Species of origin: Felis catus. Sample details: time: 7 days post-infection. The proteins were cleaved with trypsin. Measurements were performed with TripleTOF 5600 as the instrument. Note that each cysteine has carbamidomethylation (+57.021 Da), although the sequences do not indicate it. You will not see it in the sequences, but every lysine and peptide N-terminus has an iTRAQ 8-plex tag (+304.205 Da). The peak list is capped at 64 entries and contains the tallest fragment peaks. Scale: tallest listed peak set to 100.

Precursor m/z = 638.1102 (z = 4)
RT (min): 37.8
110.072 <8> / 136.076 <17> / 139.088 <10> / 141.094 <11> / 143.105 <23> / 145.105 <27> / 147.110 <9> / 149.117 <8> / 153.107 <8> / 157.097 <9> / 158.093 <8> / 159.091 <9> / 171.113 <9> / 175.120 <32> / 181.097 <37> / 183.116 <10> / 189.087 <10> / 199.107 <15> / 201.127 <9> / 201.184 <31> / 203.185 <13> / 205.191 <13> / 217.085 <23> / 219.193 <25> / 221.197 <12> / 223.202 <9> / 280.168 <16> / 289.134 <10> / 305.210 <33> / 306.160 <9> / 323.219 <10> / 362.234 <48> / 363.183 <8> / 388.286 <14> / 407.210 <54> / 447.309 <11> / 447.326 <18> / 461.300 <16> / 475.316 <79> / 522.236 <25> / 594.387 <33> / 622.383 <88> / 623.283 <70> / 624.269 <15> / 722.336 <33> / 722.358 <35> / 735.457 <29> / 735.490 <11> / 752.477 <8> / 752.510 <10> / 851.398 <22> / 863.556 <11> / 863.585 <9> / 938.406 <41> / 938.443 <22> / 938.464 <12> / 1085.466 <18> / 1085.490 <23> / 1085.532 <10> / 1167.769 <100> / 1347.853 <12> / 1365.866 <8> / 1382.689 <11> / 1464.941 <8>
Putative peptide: GLFIKPTVFSEVTDTMR (99%)
Modified residues: only the fixed ones
Share of listed intensity explained: 60%
Protein's organism: Felis catus
Observed mass: 2548.412 Da
Fragment assignments:
110.072 <8> (?) / 136.076 <17> (?) / 139.088 <10> (?) / 141.094 <11> (?) / 143.105 <23> (?) / 145.105 <27> (?) / 147.110 <9> (?) / 149.117 <8> (?) / 153.107 <8> (?) / 157.097 <9> (?) / 158.093 <8> (y1-NH3) / 159.091 <9> (?) / 171.113 <9> (int. PT-CO) / 175.120 <32> (y1) / 181.097 <37> (int. PT-H2O) / 183.116 <10> (?) / 189.087 <10> (int. SE-CO) / 199.107 <15> (int. PT) / 201.127 <9> (?) / 201.184 <31> (?) / 203.185 <13> (?) / 205.191 <13> (?) / 217.085 <23> (int. SE) / 219.193 <25> (?) / 221.197 <12> (?) / 223.202 <9> (?) / 280.168 <16> (?) / 289.134 <10> (y2-NH3) / 305.210 <33> (?) / 306.160 <9> (y2) / 323.219 <10> (?) / 362.234 <48> (b1) / 363.183 <8> (?) / 388.286 <14> (?) / 407.210 <54> (y3) / 447.309 <11> (?) / 447.326 <18> (a2) / 461.300 <16> (?) / 475.316 <79> (b2) / 522.236 <25> (y4) / 594.387 <33> (a3) / 622.383 <88> (b3) / 623.283 <70> (y5) / 624.269 <15> (?) / 722.336 <33> (?) / 722.358 <35> (y6) / 735.457 <29> (b4) / 735.490 <11> (?) / 752.477 <8> (?) / 752.510 <10> (?) / 851.398 <22> (y7) / 863.556 <11> (?) / 863.585 <9> (?) / 938.406 <41> (?) / 938.443 <22> (y8) / 938.464 <12> (?) / 1085.466 <18> (?) / 1085.490 <23> (y9) / 1085.532 <10> (?) / 1167.769 <100> (b5) / 1347.853 <12> (b7-H2O) / 1365.866 <8> (b7) / 1382.689 <11> (y12) / 1464.941 <8> (b8)